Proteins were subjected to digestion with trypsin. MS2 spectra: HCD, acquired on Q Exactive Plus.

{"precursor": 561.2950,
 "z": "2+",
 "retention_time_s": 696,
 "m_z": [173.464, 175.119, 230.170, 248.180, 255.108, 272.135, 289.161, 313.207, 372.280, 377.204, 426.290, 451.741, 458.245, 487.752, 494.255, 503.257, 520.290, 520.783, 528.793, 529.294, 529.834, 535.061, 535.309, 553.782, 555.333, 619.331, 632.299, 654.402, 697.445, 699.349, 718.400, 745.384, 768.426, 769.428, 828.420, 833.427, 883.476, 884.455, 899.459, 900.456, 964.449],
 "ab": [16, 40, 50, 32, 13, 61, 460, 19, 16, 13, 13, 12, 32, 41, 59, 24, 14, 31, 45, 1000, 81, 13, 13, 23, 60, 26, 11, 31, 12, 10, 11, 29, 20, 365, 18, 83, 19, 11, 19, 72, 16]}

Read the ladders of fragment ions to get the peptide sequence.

Converting the precursor at m/z 561.2950 (2+) to neutral mass gives 1120.575 Da.

y ions in order from the C-terminus, measured from water plus a proton (19.018):
y1 175.119: +156.101 = R
y2 289.161: +114.042 = N
y4 503.257: +214.096 = possibly D + V (order not shown)
y5 632.299: +129.042 = E
y6 745.384: +113.085 = L/I
MH+ exceeds the last y ion by 376.20, corresponding to M(+15.99) with the terminal +229.16

Take a proton (1.007) as the start and read the b series from the N-terminus:
b1 377.204: +376.197 = M(+15.99) with the terminal +229.16
b3 619.331: +242.127 = possibly E + L/I (order not shown)
b4 718.400: +99.069 = V
b5 833.427: +115.027 = D
Subtracting water and the last b ion from MH+: 270.15 = possibly N + R (order not shown)

Sequence matched: [TMT6plex]-M[Oxidation]LEVDNR (theoretical mass 1120.575 Da). The masses do not tell L from I, so that choice is not read from the ladders.

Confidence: confident, 99%
Identified fragments: 175.119 -> y1, 230.170 -> whole tag, 272.135 -> y2-NH3, 289.161 -> y2, 377.204 -> b1, 426.290 -> b2-CH4SO, 503.257 -> y4, 529.294 -> prec-CH4SO++, 555.333 -> b3-CH4SO, 619.331 -> b3, 632.299 -> y5, 654.402 -> b4-CH4SO, 718.400 -> b4, 745.384 -> y6, 769.428 -> b5-CH4SO, 833.427 -> b5, 883.476 -> b6-CH4SO